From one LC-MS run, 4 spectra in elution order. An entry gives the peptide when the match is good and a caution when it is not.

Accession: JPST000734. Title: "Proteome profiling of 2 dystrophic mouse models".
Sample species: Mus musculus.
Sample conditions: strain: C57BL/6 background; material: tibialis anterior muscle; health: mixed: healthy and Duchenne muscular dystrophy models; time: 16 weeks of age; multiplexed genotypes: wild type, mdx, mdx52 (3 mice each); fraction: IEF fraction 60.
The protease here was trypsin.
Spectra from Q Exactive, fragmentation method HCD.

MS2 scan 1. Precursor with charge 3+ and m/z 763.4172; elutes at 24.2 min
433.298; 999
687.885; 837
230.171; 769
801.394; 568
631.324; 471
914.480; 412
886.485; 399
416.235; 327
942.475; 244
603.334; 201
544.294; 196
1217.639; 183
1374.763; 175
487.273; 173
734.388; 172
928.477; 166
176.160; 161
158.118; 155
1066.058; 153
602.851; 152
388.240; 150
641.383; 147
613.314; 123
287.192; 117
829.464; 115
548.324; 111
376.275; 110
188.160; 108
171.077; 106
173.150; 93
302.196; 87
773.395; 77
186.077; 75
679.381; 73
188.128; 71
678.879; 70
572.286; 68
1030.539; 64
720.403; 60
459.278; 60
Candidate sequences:
1) [TMT6plex]-GEAGSP[Oxidation]GIP[Oxidation]GP[Oxidation]K[TMT6plex]GEDGK[TMT6plex] (confidence 75%)
2) none of these (confidence 25%)
Interpreted peaks:
mz,ion
171.08,int. P[Oxidation]G
230.17,tag ion
287.19,b1
376.28,y1
388.24,a2
416.24,b2
433.30,y2
459.28,a3
487.27,b3
544.29,b4
548.32,y3
602.85,y7^2+
603.33,a5
613.31,b5-18
631.32,b5
641.38,int. P[Oxidation]GP[Oxidation]K[TMT6plex]
678.88,y9-18^2+
679.38,y9-18^2+ M+1
687.89,y9^2+
734.39,y5
773.40,a7
801.39,b7
829.46,y12^2+
886.49,a8
914.48,b8
928.48,b15^2+
1374.76,y9

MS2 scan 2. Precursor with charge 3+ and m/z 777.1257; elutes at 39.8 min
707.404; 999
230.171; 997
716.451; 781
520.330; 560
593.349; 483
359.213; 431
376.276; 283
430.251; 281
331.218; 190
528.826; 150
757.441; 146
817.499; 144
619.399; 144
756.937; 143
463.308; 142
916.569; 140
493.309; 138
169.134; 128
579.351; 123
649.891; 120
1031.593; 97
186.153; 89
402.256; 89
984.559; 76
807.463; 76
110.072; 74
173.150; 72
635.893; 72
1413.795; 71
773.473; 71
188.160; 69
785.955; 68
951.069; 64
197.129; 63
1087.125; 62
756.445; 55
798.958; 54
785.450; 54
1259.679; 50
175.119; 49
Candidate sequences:
1) [TMT6plex]-EAPTK[TMT6plex]AQ[Deamidated]IDVTPVGSK[TMT6plex] (confidence 99%)
Modifications: a TMT 6/10/11-plex tag on the N-terminus, a TMT 6/10/11-plex tag on K5, deamidation on Q7 and a TMT 6/10/11-plex tag on K16
Elemental formula: C95[13C]12H180N21[15N]3O32
Precursor mass error: +1.9 ppm
Protein's organism: Mus musculus
Interpreted peaks:
mz,ion
169.13,int. PV-28
197.13,int. PV
230.17,tag ion
331.22,a1
359.21,b1
376.28,y1
402.26,a2
430.25,b2
463.31,y2
493.31,b5^2+
520.33,y3
528.83,b6^2+
593.35,b7^2+
619.40,y4
649.89,b8^2+
707.40,b9^2+
716.45,y5
756.45,int. PTK[TMT6plex]AQ[Deamidated]
756.94,b10^2+
757.44,b10^2+ M+1
807.46,b11^2+
817.50,y6
916.57,y7
1031.59,y8
1413.80,b9

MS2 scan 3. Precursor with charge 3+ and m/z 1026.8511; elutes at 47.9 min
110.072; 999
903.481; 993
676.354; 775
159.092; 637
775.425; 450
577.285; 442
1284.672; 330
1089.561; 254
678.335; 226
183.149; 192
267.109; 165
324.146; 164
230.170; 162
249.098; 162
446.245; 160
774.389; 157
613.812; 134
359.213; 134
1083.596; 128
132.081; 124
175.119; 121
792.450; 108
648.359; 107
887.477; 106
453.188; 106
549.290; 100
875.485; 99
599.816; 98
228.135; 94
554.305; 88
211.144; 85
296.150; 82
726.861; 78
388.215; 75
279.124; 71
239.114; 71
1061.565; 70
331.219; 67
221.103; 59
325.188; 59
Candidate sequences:
1) [TMT6plex]-ESMVVQWHEPINN[Deamidated]GGSPVIGYHLER (confidence 85%)
2) [TMT6plex]-ESMVVQWHEPIN[Deamidated]NGGSPVIGYHLER (confidence 5%)
Modifications: a TMT 6/10/11-plex tag on the N-terminus and deamidation on N13
Elemental formula: C134[13C]4H209N36[15N]O41S
Precursor mass error: +2.7 ppm
Protein's organism: Mus musculus
Interpreted peaks (best match):
mz,ion
110.07,immonium H
159.09,immonium W
175.12,y1
183.15,int. PI-28
211.14,int. PI
228.14,int. VQ
230.17,tag ion
239.11,int. HE-28
249.10,int. HE-18
267.11,int. HE
296.15,int. WH-28
324.15,int. WH
325.19,int. PIN
331.22,a1
359.21,b1
446.25,b2
453.19,int. WHE
549.29,a3
554.31,y4
577.29,b3
613.81,b8^2+
648.36,a4
676.35,b4
678.34,b9^2+
726.86,b10^2+
774.39,y6
775.43,b5
875.49,a6
887.48,y7
903.48,b6
1061.57,a7
1083.60,y9
1089.56,b7
1284.67,y12

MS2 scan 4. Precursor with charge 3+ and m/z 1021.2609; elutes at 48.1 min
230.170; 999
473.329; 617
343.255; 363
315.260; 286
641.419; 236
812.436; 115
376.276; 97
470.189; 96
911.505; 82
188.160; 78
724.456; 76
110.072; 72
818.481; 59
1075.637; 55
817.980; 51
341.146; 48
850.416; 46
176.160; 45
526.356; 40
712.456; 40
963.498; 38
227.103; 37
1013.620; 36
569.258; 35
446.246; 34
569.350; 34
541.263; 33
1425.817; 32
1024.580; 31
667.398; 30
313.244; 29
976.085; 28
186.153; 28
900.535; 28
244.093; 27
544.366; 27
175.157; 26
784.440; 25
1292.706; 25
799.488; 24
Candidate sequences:
1) [TMT6plex]-IPENEVPTPAK[TMT6plex]PVTDLTSAPAPK[TMT6plex] via the M+2 peak (confidence 99%)
Modifications: a TMT 6/10/11-plex tag on the N-terminus, a TMT 6/10/11-plex tag on K11 and a TMT 6/10/11-plex tag on K23
Elemental formula: C130[13C]12H234N29[15N]3O41
Protein's organism: Mus musculus
Interpreted peaks:
mz,ion
227.10,int. PE
230.17,tag ion
244.09,int. EN
315.26,a1
341.15,int. PEN
343.26,b1
376.28,y1
470.19,int. PENE
473.33,y2
526.36,y3-18
544.37,y3
569.26,int. PENEV
569.35,b3
641.42,y4
712.46,y5
724.46,int. PTPAK[TMT6plex]
784.44,a5
799.49,y6
812.44,b5
817.98,b11^2+
818.48,b11^2+ M+1
900.54,y7
911.51,b6
976.09,y15^2+
1013.62,y8
1425.82,y12